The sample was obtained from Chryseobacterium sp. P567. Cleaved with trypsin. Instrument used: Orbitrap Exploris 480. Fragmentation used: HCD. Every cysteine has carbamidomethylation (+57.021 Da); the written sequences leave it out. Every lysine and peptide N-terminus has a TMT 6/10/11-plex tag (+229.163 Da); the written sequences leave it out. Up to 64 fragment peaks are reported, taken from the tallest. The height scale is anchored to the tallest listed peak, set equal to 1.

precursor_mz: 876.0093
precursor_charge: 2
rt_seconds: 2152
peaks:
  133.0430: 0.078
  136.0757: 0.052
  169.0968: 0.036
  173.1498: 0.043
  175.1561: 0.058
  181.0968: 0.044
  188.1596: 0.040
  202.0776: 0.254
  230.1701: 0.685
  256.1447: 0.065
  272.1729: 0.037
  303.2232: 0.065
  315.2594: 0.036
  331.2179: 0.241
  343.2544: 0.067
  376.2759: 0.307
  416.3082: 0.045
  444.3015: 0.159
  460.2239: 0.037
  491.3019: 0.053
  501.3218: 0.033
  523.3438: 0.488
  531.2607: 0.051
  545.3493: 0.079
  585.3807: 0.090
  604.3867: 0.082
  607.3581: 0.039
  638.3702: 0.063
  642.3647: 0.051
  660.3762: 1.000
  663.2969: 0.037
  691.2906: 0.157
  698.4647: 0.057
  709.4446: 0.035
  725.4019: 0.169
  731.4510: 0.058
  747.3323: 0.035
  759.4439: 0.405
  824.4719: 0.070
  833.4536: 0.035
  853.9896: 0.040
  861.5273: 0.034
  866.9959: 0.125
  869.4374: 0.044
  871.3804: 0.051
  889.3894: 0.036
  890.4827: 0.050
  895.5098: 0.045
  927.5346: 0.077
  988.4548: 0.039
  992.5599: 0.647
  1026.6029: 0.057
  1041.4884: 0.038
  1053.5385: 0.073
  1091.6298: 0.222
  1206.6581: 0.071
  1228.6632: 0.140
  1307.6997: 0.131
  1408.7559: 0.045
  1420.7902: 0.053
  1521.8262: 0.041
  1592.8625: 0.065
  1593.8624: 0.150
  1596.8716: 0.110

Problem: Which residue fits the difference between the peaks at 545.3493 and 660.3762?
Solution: The spacing of 115.0269 matches aspartate (D), whose residue mass is 115.0269.

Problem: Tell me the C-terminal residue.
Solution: Lysine [K].

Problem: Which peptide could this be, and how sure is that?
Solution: TITDVPAVSDFK
Chance of being right: 90%

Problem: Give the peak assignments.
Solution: b4 at 660.3762; whole tag at 230.1701; y7 at 992.5599; y2 at 523.3438; b5 at 759.4439; y1 at 376.2759; b1 at 331.2179; y8 at 1091.6298; y4 at 725.4019; b2 at 444.3015; b10 at 1228.6632; y10 at 1307.6997; prec-H2O^2 at 866.9959; b3 at 545.3493; b7 at 927.5346; y9 at 1206.6581; y5 at 824.4719; a1 at 303.2232; y3 at 638.3702; a5 at 731.4510; b8 at 1026.6029; y11 at 1420.7902; b4-H2O at 642.3647; a2 at 416.3082; y6 at 895.5098; internal-PA at 169.0968

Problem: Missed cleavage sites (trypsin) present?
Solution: No site was missed.